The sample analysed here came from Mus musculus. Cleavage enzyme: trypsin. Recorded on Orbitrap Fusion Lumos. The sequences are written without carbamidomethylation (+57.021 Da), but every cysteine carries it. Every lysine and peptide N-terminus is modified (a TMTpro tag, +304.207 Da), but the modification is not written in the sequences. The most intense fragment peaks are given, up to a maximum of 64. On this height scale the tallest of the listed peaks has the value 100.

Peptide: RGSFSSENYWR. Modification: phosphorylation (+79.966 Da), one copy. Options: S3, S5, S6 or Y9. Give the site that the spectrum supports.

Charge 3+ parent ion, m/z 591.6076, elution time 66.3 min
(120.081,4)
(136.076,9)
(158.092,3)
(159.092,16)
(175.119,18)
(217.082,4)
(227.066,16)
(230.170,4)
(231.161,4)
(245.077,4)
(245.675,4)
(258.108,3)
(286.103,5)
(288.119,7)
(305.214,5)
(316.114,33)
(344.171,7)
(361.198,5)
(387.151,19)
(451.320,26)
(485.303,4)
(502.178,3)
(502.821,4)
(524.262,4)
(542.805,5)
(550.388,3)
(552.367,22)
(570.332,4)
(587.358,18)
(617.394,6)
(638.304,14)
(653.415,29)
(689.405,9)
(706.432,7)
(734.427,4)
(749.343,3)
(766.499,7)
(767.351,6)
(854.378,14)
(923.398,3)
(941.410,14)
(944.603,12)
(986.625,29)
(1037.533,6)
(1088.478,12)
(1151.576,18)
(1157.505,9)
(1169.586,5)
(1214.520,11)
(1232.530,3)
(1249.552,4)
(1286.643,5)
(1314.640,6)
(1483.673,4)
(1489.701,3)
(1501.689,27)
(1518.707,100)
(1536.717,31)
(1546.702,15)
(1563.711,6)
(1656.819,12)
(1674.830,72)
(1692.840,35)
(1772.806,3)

Localized to S3: RGS[+79.9663]FSSENYWR. The modification must be on S3, not on S5, to fit y(7) at 941.410 and y(8) at 1088.478. y(6) at 854.378, y(7) at 941.410 and y(8) at 1088.478 will fit S3 but will not fit S6. Localization to S3 is in line with y(4) at 638.304, y(6) at 854.378 and y(7) at 941.410; localization to Y9 is not.

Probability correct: 0.98
Peaks accounted for: y(1) (175.119) | y(2) (361.198) | y(3) (524.262) | y(4) (638.304) | y(5) (767.351) | y(6) (854.378) | y(7) (941.410) | y(8) (1088.478) | b(1)^2 (231.161) | b(8) (1249.552) | y(1)-17 (158.092) | y(2)-17 (344.171) | y(5)-18 (749.343) | y(7)-18 (923.398) | y(9)-98 (1157.505) | y(10)-98 (1214.520) | b(3)-98 (587.358) | b(4)-98 (734.427) | b(7)-98 (1037.533) | b(8)-98 (1151.576) | b(8)-17 (1232.530) | b(9)-98 (1314.640) | prec (1772.806) | immonium F (120.081) | immonium Y (136.076) | immonium W (159.092) | intact tag (305.214)